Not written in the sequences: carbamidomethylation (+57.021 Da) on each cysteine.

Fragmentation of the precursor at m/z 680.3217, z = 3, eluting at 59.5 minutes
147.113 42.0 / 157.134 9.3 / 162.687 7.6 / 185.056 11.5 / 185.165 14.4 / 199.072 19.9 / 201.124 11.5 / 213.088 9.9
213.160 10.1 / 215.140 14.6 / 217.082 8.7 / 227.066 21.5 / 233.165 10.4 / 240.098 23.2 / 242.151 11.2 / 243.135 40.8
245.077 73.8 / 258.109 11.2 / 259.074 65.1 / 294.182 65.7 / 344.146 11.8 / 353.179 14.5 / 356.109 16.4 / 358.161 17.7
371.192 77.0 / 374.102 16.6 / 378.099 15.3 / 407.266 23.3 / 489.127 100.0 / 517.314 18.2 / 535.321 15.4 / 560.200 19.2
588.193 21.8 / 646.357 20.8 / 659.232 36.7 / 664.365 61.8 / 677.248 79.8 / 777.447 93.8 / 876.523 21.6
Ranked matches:
* EM(+15.99)DDVAIEDEVLEQLFK	99%
Formula: C88H139N19O34S
Monoisotopic mass: 2037.9453 Da
Intensity explained: 90%
Bond coverage: 8 of 16
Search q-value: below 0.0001
Taxon: Homo sapiens
Measured neutral mass: 2037.943 Da
Residues whose order the peaks leave open: E1-A6, I7-E10
Explained peaks:
147.113 42.0 y(1) / 157.134 9.3 none / 162.687 7.6 none / 185.056 11.5 none / 185.165 14.4 internal-VL-28 / 199.072 19.9 none / 201.124 11.5 none / 213.088 9.9 b(2)-64
213.160 10.1 internal-VL / 215.140 14.6 internal-IE-28 / 217.082 8.7 internal-ED-28 / 227.066 21.5 internal-ED-18 / 233.165 10.4 none / 240.098 23.2 internal-EQ-18 / 242.151 11.2 internal-QL / 243.135 40.8 internal-IE
245.077 73.8 internal-ED / 258.109 11.2 internal-EQ / 259.074 65.1 b(2)-18 / 294.182 65.7 y(2) / 344.146 11.8 internal-DEV / 353.179 14.5 none / 356.109 16.4 none / 358.161 17.7 internal-IED
371.192 77.0 internal-LEQ / 374.102 16.6 b(3)-18 / 378.099 15.3 internal-M(+15.99)DD / 407.266 23.3 y(3) / 489.127 100.0 b(4)-18 / 517.314 18.2 y(4)-18 / 535.321 15.4 y(4) / 560.200 19.2 none
588.193 21.8 b(5)-18 / 646.357 20.8 y(5)-18 / 659.232 36.7 b(6)-18 / 664.365 61.8 y(5) / 677.248 79.8 b(6) / 777.447 93.8 y(6) / 876.523 21.6 y(7)

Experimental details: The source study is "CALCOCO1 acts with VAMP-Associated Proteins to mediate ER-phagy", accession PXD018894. The origin of the sample is Homo sapiens. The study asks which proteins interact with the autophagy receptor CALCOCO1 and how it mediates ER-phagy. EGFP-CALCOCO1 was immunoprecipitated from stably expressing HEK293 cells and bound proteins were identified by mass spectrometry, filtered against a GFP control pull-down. The sample: strain: Flp-In T-REx HEK293; material: cell lysate; genotype: stable expression of EGFP-CALCOCO1; treatment: bait: EGFP-CALCOCO1; extract: GFP immunoprecipitate. For digestion, trypsin was used. Precursors were fragmented using HCD; instrument: Q Exactive.